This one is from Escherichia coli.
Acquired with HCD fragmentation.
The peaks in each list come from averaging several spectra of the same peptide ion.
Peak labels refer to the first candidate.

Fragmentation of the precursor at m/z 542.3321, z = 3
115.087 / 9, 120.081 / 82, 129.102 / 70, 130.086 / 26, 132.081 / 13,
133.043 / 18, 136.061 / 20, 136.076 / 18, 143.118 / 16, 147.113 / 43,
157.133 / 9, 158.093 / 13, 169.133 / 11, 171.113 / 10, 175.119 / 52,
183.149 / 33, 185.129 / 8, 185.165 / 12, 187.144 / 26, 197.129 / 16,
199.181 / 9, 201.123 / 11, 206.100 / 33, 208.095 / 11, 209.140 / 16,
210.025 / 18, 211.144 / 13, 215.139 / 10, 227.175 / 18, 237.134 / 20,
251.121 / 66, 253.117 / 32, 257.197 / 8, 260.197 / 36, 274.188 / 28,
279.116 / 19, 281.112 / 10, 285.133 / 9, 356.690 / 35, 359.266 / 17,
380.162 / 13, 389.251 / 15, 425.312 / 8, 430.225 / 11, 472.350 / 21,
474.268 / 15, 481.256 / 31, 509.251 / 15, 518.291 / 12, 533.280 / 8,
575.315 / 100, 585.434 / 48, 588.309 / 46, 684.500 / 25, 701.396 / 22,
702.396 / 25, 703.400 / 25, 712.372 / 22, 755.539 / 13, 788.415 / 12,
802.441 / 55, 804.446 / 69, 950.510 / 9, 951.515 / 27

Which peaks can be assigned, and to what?
147.113: y1 | 260.197: y2 | 359.266: y3 | 472.350: y4 | 585.434: y5 | 684.500: y6 | 755.539: y7 | 257.197: b2 | 129.102: b2^2 | 130.086: y1-NH3 | 133.043: imm C(cam)

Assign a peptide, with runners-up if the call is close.
KKPIC[Carbamidomethyl]ENAVLLVIK (confident, 99%)

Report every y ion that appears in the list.
y1, y2, y3, y4, y5, y6 and y7.